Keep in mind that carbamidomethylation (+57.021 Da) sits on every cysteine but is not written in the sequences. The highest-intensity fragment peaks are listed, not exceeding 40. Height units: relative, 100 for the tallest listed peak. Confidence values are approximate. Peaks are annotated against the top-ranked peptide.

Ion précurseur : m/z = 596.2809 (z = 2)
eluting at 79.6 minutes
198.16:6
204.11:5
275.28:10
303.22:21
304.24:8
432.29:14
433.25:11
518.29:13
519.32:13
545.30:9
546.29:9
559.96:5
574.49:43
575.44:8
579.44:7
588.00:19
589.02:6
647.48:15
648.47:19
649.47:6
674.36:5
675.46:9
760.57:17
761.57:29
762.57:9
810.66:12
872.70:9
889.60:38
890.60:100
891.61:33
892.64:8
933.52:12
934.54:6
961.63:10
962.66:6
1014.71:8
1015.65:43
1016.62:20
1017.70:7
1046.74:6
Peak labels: 889.60: y7 | 275.28: a2 | 303.22: b2 or y2 | 518.29: y4 or b4 | 761.57: y6 or b6
Possible peptides:
#1 (ac)-MEQSRSQQR [99%]
Mods: acetylation on the N-terminus; Molecular formula: C45H78N18O18S; Cleavages seen: 1 of 8; Protein match: Chloride channel protein 1 (CLCN1, P35523); Residues: 1-9; Taxon: Homo sapiens; Residues whose order the peaks leave open: M1-E2, Q3-R9

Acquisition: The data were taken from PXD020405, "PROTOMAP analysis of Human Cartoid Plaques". The specimen is from Homo sapiens. Sample details: material: carotid atherosclerotic plaque tissue; clinical group: carotid atherosclerosis; method: SDS-PAGE in-gel tryptic digest, label-free LC-MS/MS; fraction: gel band 14. The digesting enzyme was trypsin. Tandem mass spectra were obtained by CID. Fragment m/z values are accurate only to about 0.5.